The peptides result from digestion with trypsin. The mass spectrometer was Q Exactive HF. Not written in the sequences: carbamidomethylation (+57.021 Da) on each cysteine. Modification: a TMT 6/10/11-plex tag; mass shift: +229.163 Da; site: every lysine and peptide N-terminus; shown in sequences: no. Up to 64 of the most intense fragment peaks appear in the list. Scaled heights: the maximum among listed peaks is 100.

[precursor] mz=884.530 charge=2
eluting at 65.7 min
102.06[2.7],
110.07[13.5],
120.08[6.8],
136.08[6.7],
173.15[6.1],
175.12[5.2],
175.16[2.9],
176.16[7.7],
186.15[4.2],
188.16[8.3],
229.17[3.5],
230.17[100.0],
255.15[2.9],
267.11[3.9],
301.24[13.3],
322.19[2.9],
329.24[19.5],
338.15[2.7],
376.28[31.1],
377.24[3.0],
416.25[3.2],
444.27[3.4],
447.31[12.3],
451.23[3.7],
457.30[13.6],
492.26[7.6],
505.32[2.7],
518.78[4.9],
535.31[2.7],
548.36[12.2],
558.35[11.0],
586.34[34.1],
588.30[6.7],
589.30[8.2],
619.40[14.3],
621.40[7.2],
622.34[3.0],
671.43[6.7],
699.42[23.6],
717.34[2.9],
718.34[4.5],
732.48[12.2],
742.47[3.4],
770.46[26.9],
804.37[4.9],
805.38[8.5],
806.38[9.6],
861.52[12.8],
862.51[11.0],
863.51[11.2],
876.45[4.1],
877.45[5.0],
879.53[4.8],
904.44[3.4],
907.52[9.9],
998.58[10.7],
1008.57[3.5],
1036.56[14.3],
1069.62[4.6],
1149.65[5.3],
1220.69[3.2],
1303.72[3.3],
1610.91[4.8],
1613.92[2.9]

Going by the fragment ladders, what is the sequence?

The precursor, m/z 884.530 with charge state 2+, has neutral mass 1767.045 Da.

y series, C-terminal residue first, counted from water plus a proton (19.018):
y1 376.28: +357.26 = K(+229.16)
y2 447.31: +71.03 = A
y3 548.36: +101.05 = T
y4 619.40: +71.04 = A
y5 732.48: +113.08 = L/I
y6 861.52: +129.04 = E
y7 998.58: +137.06 = H
y8 1069.62: +71.04 = A
From: last y ion; to: whole peptide (MH+); difference: 698.43 = residues not identified by this step

With a proton (1.007) as the starting point, the b ladder from the N-terminus reads:
b1 329.24: +328.23 = V with the terminal +229.16
b2 457.30: +128.06 = Q
b3 586.34: +129.04 = E
b4 699.42: +113.08 = L/I
b5 770.46: +71.04 = A
b6 907.52: +137.06 = H
b7 1036.56: +129.04 = E
b8 1149.65: +113.09 = L/I
b9 1220.69: +71.04 = A
Step from the last b ion to MH+ less water: 529.35 = residues not identified by this step

The peptide VQELAHELATAK is the match, with a theoretical mass of 1767.030 Da. Note that the steps do not separate L from I.

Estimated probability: 0.90
Fragment annotation: 102.06 -> E immonium, 110.07 -> H immonium, 230.17 -> tag ion, 267.11 -> int(HE), 301.24 -> a1, 322.19 -> int(LAH), 329.24 -> b1, 338.15 -> int(AHE), 376.28 -> y1, 447.31 -> y2, 451.23 -> int(ELAH), 457.30 -> b2, 518.78 -> b7^2, 535.31 -> y8^2, 548.36 -> y3, 558.35 -> a3, 586.34 -> b3, 619.40 -> y4, 671.43 -> a4, 699.42 -> b4, 732.48 -> y5, 742.47 -> a5, 770.46 -> b5, 861.52 -> y6, 879.53 -> a6, 907.52 -> b6, 998.58 -> y7, 1008.57 -> a7, 1036.56 -> b7, 1069.62 -> y8, 1149.65 -> b8, 1220.69 -> b9, 1303.72 -> b10-H2O